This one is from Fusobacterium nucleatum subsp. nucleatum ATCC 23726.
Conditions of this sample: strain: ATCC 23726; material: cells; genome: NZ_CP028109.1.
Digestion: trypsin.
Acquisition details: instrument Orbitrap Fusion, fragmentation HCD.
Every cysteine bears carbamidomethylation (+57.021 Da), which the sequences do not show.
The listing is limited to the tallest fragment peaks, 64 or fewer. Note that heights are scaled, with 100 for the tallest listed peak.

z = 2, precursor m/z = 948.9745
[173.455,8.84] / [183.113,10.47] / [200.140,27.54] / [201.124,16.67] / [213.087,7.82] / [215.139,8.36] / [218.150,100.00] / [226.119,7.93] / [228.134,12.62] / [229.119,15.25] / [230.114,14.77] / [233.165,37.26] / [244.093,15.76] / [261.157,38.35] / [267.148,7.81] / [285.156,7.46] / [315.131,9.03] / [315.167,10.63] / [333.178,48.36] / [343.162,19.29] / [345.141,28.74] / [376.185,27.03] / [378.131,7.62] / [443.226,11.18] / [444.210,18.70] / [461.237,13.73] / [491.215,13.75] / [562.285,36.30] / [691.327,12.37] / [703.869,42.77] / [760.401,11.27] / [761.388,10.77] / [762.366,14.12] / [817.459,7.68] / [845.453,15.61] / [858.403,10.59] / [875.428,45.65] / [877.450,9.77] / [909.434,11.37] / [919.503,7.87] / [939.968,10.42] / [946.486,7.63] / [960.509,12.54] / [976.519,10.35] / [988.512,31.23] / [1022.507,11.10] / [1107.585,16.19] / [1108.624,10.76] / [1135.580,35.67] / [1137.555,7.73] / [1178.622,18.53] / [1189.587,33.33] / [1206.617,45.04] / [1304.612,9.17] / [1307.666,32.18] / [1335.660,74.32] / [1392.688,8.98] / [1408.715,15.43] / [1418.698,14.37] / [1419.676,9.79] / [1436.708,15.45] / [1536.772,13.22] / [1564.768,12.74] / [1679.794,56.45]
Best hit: LFDDIRDIFAETQDAK
Chance of being right: 99%
Alternatives: nothing close
PTMs: none | Theoretical neutral mass: 1895.9265 Da | Mass error: +4.2 ppm | Explained intensity: 84% | Cleavages seen: 12 of 15 | Protein's organism: Fusobacterium nucleatum | Precursor neutral mass: 1895.934 Da | Residues the ladder does not order: L1-F2, I5-R6, A15-K16
Peak assignments:
[173.455,8.84] (unknown) / [183.113,10.47] (unknown) / [200.140,27.54] (y2-H2O) / [201.124,16.67] (y2-NH3) / [213.087,7.82] (unknown) / [215.139,8.36] (unknown) / [218.150,100.00] (y2) / [226.119,7.93] (unknown) / [228.134,12.62] (unknown) / [229.119,15.25] (DI internal) / [230.114,14.77] (TQ internal) / [233.165,37.26] (a2) / [244.093,15.76] (QD internal) / [261.157,38.35] (b2) / [267.148,7.81] (unknown) / [285.156,7.46] (unknown) / [315.131,9.03] (QDA internal) / [315.167,10.63] (y3-H2O) / [333.178,48.36] (y3) / [343.162,19.29] (unknown) / [345.141,28.74] (TQD internal) / [376.185,27.03] (b3) / [378.131,7.62] (FDD internal) / [443.226,11.18] (y4-H2O) / [444.210,18.70] (y4-NH3) / [461.237,13.73] (y4) / [491.215,13.75] (b4) / [562.285,36.30] (y5) / [691.327,12.37] (y6) / [703.869,42.77] (y12^2) / [760.401,11.27] (b6) / [761.388,10.77] (y13^2) / [762.366,14.12] (y7) / [817.459,7.68] (unknown) / [845.453,15.61] (unknown) / [858.403,10.59] (b7-NH3) / [875.428,45.65] (b7) / [877.450,9.77] (unknown) / [909.434,11.37] (y8) / [919.503,7.87] (unknown) / [939.968,10.42] (precursor-H2O^2) / [946.486,7.63] (unknown) / [960.509,12.54] (unknown) / [976.519,10.35] (unknown) / [988.512,31.23] (b8) / [1022.507,11.10] (unknown) / [1107.585,16.19] (a9) / [1108.624,10.76] (unknown) / [1135.580,35.67] (b9) / [1137.555,7.73] (y10) / [1178.622,18.53] (a10) / [1189.587,33.33] (b10-NH3) / [1206.617,45.04] (b10) / [1304.612,9.17] (unknown) / [1307.666,32.18] (a11) / [1335.660,74.32] (b11) / [1392.688,8.98] (unknown) / [1408.715,15.43] (a12) / [1418.698,14.37] (b12-H2O) / [1419.676,9.79] (b12-NH3) / [1436.708,15.45] (b12) / [1536.772,13.22] (a13) / [1564.768,12.74] (b13) / [1679.794,56.45] (b14)